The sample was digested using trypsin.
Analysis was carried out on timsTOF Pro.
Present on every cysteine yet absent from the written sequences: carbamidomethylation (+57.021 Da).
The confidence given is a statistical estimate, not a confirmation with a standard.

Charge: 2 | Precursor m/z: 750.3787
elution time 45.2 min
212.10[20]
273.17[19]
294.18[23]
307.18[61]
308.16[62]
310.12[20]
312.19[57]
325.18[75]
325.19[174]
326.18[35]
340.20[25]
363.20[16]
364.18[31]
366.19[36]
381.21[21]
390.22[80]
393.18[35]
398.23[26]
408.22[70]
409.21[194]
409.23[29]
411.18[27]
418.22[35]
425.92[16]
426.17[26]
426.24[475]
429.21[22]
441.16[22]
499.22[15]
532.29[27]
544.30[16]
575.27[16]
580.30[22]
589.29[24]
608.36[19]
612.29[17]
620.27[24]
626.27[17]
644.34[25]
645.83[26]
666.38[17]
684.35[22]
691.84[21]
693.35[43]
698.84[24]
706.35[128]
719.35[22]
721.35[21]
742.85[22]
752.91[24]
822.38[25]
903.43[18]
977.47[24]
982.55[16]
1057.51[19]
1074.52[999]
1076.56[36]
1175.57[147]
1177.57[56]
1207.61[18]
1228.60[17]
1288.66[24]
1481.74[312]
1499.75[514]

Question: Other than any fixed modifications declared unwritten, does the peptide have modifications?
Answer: None to report.

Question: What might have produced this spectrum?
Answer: NPLTPGVDSSPYPR - almost certain

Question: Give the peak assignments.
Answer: b2 = 212.10; internal PLT-H2O = 294.18; b3-H2O = 307.18; b3-NH3 = 308.16; internal PLT = 312.19; b3 = 325.19; b4-H2O = 408.22; b4-NH3 = 409.21; b4 = 426.24; y4 = 532.29; y13-H2O^2+ = 684.35; y13^2+ = 693.35; y6 = 706.35; y8-NH3 = 903.43; y9 = 977.47; y10-NH3 = 1057.51; y10 = 1074.52; y11 = 1175.57; b12 = 1228.60; y12 = 1288.66; precursor = 1499.75

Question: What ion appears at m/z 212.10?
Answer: It is b2 at m/z 212.10: the first 2 residues (NP), charge 1+.

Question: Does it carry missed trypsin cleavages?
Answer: No missed cleavages.